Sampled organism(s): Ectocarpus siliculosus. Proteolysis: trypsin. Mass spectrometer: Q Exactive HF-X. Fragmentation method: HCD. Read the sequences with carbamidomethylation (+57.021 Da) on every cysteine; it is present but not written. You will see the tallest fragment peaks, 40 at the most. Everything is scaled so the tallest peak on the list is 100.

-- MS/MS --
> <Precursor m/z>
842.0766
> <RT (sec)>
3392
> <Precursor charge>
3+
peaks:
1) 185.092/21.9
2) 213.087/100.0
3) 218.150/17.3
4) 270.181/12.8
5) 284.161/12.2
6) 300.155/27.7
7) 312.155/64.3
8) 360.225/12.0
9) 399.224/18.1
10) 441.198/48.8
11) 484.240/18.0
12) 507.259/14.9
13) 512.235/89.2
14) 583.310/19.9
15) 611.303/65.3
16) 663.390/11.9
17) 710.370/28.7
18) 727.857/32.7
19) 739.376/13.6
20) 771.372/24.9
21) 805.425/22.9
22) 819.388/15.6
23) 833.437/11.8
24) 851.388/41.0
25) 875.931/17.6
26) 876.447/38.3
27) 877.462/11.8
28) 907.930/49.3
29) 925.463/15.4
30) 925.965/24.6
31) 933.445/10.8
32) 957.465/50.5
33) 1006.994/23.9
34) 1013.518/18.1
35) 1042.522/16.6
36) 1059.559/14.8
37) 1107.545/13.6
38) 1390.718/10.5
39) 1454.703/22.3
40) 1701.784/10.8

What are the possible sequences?
PDVEAVVICSPTDQHAGQIM(ox)AAAK [0.99]

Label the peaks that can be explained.
- a2, 185.092
- b2, 213.087
- y2, 218.150
- internal AVV, 270.181
- a3, 284.161
- internal VEA, 300.155
- b3, 312.155
- y4, 360.225
- internal VEAV, 399.224
- b4, 441.198
- a5, 484.240
- y5, 507.259
- b5, 512.235
- a6, 583.310
- b6, 611.303
- b7, 710.370
- y14++, 727.857
- y15-CH4SO++, 739.376
- y15++, 771.372
- y8, 805.425
- y16-CH4SO++, 819.388
- y16++, 851.388
- y17-CH4SO++, 875.931
- y17++, 907.930
- y18-CH4SO++, 925.463
- y18-CH4SO++ 13C, 925.965
- y18++, 957.465
- y19++, 1006.994
- y10, 1013.518
- y20++, 1042.522
- y14, 1454.703